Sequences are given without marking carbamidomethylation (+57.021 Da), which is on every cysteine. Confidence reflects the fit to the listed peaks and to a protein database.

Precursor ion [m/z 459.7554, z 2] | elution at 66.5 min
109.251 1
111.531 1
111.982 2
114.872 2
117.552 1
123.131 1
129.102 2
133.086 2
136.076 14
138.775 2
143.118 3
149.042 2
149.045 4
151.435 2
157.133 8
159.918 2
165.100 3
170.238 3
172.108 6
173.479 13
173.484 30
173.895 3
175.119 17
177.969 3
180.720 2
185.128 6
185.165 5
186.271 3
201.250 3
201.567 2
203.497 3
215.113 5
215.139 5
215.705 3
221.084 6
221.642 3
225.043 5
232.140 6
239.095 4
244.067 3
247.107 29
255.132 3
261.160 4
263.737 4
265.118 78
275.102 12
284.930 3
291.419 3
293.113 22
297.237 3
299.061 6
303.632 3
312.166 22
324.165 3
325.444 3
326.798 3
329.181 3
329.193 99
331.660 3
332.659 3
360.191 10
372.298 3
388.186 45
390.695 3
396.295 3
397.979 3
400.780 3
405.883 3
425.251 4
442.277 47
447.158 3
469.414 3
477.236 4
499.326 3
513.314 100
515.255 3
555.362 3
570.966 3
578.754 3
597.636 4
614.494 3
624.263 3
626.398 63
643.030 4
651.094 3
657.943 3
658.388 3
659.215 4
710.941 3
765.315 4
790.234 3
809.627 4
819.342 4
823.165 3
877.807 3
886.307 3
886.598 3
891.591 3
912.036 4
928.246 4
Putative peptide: EYLALPGR
Confidence in the match: 75%
Runners-up: YELALPGR [20%]
Different peptides fit this precursor.
Precursor neutral mass: 917.496 Da
Assignments (first sequence): y1 = 175.12, y2 = 232.14, y3 = 329.19, y4 = 442.28, y4 2+ = 221.64, y5 = 513.31, y6 = 626.40, b2 = 293.11, b4 = 477.24, y2-NH3 = 215.11, y3-NH3 = 312.17, y4-NH3 = 425.25, b2-H2O = 275.10, b3-H2O = 388.19, a2 = 265.12, int. LA-CO = 157.13, int. LA = 185.13, Y immonium = 136.08

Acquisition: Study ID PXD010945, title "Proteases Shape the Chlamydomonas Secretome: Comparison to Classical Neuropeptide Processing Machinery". Source species: Chlamydomonas reinhardtii. Protease for the digest: trypsin. Acquisition: HCD on Orbitrap Fusion.